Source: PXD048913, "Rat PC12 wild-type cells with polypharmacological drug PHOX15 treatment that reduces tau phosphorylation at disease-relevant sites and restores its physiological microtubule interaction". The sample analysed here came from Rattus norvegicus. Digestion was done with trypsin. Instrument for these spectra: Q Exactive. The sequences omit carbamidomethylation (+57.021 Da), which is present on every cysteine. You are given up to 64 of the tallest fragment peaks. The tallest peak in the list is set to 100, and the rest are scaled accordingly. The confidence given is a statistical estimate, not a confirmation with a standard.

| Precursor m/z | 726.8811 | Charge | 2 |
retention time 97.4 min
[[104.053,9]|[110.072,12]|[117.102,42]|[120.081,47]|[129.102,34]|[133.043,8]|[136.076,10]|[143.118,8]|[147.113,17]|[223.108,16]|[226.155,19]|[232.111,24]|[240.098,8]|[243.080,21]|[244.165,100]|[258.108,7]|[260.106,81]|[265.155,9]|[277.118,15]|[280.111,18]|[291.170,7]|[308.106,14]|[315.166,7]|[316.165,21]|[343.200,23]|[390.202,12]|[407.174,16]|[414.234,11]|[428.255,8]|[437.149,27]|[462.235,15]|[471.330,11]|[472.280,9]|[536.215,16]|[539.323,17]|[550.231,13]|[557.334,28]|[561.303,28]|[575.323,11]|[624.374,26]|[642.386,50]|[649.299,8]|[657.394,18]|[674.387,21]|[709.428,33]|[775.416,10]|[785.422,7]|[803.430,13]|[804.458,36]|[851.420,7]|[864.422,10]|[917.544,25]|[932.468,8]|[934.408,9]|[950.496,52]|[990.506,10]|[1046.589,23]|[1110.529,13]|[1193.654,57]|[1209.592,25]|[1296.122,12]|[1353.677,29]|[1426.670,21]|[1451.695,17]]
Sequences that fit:
1) VCFELFADKVPK, probability 99%
PTMs: only the fixed ones | Molecular formula: C68H105N15O18S | Monoisotopic mass: 1451.7483 Da | Bond coverage: 10 of 11
Fragment annotation: 244.165 -> y2; 260.106 -> b2; 1193.654 -> y10; 120.081 -> immonium F; 804.458 -> y7; 129.102 -> y1-H2O; 1353.677 -> y11; 437.149 -> int(CFE); 917.544 -> y8; 1209.592 -> b10; 232.111 -> a2; 1046.589 -> y9; 343.200 -> int(DKV); 226.155 -> y2-H2O; 280.111 -> int(CF-CO); 657.394 -> y6; 147.113 -> y1; 407.174 -> b3; 536.215 -> b4; 462.235 -> int(FADK); 277.118 -> int(FE); 308.106 -> int(CF); 1110.529 -> b9; 550.231 -> int(CFEL); 390.202 -> int(FEL); 414.234 -> int(ADKV); 471.330 -> y4; 133.043 -> immonium C(cam); 649.299 -> b5; 315.166 -> int(ADK)